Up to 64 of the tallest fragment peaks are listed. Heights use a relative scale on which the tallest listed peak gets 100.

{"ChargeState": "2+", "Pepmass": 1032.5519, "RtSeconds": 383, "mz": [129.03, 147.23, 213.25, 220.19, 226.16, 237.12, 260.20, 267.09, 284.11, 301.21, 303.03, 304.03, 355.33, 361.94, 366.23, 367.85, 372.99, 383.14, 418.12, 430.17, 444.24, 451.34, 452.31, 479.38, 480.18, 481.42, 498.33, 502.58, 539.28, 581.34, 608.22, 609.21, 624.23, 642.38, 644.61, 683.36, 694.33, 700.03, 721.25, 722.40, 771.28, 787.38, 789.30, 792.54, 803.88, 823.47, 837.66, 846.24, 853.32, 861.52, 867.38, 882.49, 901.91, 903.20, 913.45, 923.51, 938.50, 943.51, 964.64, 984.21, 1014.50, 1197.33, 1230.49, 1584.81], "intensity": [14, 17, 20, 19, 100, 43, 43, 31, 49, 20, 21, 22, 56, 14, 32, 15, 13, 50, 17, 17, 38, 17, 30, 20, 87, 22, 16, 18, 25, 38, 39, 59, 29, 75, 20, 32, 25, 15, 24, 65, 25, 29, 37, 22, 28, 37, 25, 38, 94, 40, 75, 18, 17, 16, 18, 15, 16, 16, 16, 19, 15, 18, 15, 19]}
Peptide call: KDVHEITSDTAPKPDAVLK (confident, 99%)
Theoretical neutral mass: 2063.0899 Da
Precursor mass error: -0.3 ppm
Explained intensity: 39%
Cleavages seen: 11 of 18
Measured neutral mass: 2063.089 Da
Peak assignments:
  129.03 y1-H2O+
  147.23 y1+
  226.16 b2-H2O+
  260.20 y2+
  430.17 y4+
  480.18 b4+
  581.34 a5+
  609.21 b5+
  642.38 y6+
  694.33 a6+
  722.40 b6+
  823.47 b7+
  861.52 y16++
  867.38 y8+
  882.49 a8+
  903.20 b17++
  938.50 y9+
  1584.81 y15+

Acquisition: Protein digestion was performed with trypsin. Instrument used: Orbitrap Fusion Lumos. Fragment m/z values are accurate only to about 0.5.